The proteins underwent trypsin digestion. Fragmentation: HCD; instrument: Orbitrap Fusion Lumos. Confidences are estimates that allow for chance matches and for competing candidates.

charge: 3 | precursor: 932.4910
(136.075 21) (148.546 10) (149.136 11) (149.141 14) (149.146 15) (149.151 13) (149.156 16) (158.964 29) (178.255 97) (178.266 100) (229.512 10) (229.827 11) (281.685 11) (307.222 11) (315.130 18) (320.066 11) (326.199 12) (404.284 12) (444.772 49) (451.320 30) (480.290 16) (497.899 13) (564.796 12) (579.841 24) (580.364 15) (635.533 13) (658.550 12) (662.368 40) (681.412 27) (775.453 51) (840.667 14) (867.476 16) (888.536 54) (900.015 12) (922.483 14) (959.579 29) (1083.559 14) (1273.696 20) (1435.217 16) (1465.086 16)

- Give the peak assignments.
  451.320 y(1)+; 580.364 y(2)+; 681.412 y(3)+; 867.476 y(5)+; 1083.559 y(7)+; 404.284 b(1)+; 662.368 b(3)+; 775.453 b(4)+; 888.536 b(5)+; 959.579 b(6)+; 1273.696 b(9)+; 315.130 int QAD; 136.075 Y immonium

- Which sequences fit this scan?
  [TMTpro]-VEEILAQADYLYESGETEK[TMTpro]
Assignment confidence: 0.99